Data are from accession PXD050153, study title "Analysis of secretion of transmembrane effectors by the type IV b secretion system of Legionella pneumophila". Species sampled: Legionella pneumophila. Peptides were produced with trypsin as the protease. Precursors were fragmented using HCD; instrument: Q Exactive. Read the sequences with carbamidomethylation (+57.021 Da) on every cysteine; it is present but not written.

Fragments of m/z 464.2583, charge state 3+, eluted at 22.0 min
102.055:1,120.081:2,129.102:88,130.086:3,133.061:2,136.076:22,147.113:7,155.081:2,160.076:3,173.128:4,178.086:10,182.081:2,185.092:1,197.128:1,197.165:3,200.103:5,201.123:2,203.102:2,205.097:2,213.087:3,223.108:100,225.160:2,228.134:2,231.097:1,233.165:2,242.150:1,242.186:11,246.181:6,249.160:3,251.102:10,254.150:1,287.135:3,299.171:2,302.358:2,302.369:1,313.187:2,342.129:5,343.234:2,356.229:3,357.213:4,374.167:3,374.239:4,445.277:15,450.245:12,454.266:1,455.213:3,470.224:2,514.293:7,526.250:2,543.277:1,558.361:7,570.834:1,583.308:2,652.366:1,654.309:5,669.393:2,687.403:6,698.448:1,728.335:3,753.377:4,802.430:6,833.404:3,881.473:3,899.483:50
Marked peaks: 223.108 is a2 | 129.102 is y1-H2O | 899.483 is y8 | 136.076 is immonium Y | 445.277 is y4 | 450.245 is y8++ | 242.186 is int LK | 251.102 is b2 | 514.293 is y9++ | 558.361 is y5 | 147.113 is y1 | 687.403 is y6 | 246.181 is y2 | 802.430 is y7 | 342.129 is int PDE | 654.309 is int PDELAQ | 200.103 is int AQ | 357.213 is y3-NH3 | 374.239 is y3 | 833.404 is b7 | 130.086 is y1-NH3 | 455.213 is int PDEL | 213.087 is int PD | 881.473 is y8-H2O | 356.229 is y3-H2O | 526.250 is int PDELA | 313.187 is int LAQ | 299.171 is int AQV | 470.224 is int KPDE | 228.134 is int QV | 669.393 is y6-H2O | 185.092 is int PD-CO | 102.055 is immonium E | 570.834 is y10++ | 454.266 is int LKPD | 652.366 is y11++
Assignment: SYLKPDELAQVK, probability 0.99
Elemental formula: C63H103N15O20; Monoisotopic mass: 1389.7504 Da; Precursor mass error: +1.9 ppm; Bond coverage: 11 of 11; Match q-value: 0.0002; Neutral mass: 1389.753 Da; Peptide ends: one end was not made by the enzyme; Residues the ladder does not order: none